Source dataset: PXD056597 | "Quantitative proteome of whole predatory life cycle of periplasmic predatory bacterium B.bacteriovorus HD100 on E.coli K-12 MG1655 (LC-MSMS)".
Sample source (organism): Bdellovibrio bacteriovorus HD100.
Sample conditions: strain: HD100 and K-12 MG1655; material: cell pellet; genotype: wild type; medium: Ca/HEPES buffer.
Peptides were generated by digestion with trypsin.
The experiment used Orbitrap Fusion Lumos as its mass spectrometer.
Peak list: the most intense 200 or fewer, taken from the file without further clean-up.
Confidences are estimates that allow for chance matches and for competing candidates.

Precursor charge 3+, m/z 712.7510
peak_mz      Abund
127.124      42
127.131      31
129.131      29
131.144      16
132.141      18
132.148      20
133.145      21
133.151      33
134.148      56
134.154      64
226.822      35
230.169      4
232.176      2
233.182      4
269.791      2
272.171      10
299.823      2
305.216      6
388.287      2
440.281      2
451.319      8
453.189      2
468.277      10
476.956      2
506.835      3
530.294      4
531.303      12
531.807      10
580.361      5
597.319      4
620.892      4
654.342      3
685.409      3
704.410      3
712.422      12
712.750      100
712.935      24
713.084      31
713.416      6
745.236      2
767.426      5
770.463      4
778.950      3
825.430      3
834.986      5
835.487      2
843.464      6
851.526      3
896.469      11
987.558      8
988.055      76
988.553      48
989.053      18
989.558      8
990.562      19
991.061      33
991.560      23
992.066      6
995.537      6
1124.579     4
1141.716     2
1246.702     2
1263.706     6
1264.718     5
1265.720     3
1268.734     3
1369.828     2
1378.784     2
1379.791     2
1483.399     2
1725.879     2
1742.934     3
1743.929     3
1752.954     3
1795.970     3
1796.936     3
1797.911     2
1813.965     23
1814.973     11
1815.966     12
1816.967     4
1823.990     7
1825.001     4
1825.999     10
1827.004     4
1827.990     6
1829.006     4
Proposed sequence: (tmtpro)-YEGLEVEK(tmtpro)EK(tmtpro) [confident]
Elemental formula: C78[13C]21H161N15[15N]6O29; Precursor mass error: +0.7 ppm; Matched intensity: 53%; Protein: Trigger factor (tig, Q6MH01); Location: 120-129; Measured neutral mass: 2135.231 Da
Ions assigned:
ion	m/z
y(1)	451.319
y(2)	580.361
y(3)++	506.835
y(4)	1141.716
y(5)++	620.892
y(6)	1369.828
y(6)++	685.409
y(8)++	770.463
y(9)++	834.986
b(1)	468.277
b(2)	597.319
b(3)	654.342
b(4)	767.426
b(5)	896.469
b(6)	995.537
b(7)	1124.579
b(8)++	778.950
b(9)++	843.464
a(1)	440.281
p+++	712.750
intact tag	305.216
reporter ion	127.124
reporter ion	127.131
reporter ion	129.131
reporter ion	131.144
reporter ion	132.141
reporter ion	132.148
reporter ion	133.145
reporter ion	133.151
reporter ion	134.148
reporter ion	134.154
p+++ isotope	713.084
p+++ 2nd isotope	713.416
y(9)++ isotope	835.487